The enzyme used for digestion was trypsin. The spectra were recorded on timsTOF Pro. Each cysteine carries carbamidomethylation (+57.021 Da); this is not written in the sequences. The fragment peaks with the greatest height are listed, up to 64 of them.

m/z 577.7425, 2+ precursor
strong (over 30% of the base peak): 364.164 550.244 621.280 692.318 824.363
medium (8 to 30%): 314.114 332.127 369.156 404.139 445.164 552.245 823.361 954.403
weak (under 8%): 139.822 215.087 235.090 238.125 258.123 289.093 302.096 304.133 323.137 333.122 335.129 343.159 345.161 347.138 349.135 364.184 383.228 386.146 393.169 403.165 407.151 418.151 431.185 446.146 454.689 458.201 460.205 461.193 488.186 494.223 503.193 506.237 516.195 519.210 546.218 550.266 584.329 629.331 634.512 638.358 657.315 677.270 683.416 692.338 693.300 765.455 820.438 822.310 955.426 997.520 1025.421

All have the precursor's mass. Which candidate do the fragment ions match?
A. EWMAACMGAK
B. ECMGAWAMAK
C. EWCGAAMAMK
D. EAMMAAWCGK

Best fit: D

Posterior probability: 99%
Fragment matches: 258.123 int. AW; 304.133 a3; 314.114 b3-H2O; 332.127 b3; 347.138 y3-NH3; 364.164 y3; 404.139 int. WCG; 418.151 int. AWC; 516.195 b5-H2O; 550.244 y4; 621.280 y5; 692.318 y6; 823.361 y7; 954.403 y8